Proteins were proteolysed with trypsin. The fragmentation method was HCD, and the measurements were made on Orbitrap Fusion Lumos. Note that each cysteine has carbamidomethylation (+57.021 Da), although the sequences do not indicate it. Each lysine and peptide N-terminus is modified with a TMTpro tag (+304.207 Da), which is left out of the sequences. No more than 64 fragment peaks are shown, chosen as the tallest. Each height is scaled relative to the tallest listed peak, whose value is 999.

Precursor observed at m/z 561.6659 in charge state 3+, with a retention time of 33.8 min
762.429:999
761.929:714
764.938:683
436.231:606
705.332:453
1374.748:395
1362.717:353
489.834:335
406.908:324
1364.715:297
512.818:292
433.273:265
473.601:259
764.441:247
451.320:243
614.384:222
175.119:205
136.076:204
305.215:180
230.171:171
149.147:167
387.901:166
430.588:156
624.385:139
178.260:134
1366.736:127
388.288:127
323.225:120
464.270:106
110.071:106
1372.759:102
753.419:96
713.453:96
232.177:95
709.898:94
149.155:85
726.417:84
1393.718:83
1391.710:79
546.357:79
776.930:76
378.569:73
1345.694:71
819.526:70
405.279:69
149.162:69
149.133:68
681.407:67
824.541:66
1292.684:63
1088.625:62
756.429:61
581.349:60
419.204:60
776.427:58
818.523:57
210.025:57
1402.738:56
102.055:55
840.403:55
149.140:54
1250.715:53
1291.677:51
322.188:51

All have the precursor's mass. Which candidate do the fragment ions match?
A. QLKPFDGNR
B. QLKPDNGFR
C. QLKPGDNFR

Answer C: QLKPGDNFR. How many b and y ions does each candidate match? 6 for A, 8 for B and 10 for C.

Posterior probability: 99%
Matched peaks:
| m/z | ion |
|---|---|
| 436.231 | y3 |
| 705.332 | y6 |
| 489.834 | b3(2+) |
| 433.273 | b1 |
| 175.119 | y1 |
| 305.215 | tag ion |
| 624.385 | b6(2+) |
| 546.357 | b2 |
| 405.279 | a1 |
| 681.407 | b7(2+) |
| 419.204 | y3-17 |
| 1250.715 | y8 |
| 322.188 | y2 |